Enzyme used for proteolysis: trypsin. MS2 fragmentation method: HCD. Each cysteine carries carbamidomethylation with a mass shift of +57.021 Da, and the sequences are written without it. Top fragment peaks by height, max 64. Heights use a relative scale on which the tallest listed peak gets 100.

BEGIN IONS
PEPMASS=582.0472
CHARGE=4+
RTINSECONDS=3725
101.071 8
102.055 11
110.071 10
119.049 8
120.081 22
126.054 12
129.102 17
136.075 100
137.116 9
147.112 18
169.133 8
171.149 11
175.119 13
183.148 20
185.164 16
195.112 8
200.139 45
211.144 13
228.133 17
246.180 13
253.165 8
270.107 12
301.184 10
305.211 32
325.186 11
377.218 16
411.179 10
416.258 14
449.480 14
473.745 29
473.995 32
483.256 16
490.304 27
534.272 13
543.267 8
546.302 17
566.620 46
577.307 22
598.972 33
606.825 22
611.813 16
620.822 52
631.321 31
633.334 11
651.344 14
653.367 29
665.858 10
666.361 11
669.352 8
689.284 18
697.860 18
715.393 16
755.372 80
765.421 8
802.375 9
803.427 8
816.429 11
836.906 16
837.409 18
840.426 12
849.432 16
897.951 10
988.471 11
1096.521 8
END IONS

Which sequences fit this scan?
LRFEPAGRPESPGDYYLMVK - high, 99%

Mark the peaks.
  136.075 imm. Y
  755.372 b14++
  620.822 b11++
  653.367 y5
  490.304 y4
  120.081 imm. F
  577.307 b10++
  697.860 b13++
  837.409 b15++ isotope
  147.112 y1
  546.302 b4
  129.102 y1-H2O
  836.906 b15++
  377.218 y3
  611.813 b11-H2O++
  246.180 y2
  270.107 internal-PGD
  988.471 y8
  102.055 imm. E
  816.429 y6
  253.165 b2-NH3
  669.352 b12++
  543.267 y9++
Another precursor seems to contribute: CLHMFLQEEAIDRNYVPGK (4+, m/z 580.78): y3 301.184, b3 411.179, b5 689.284, b6 802.375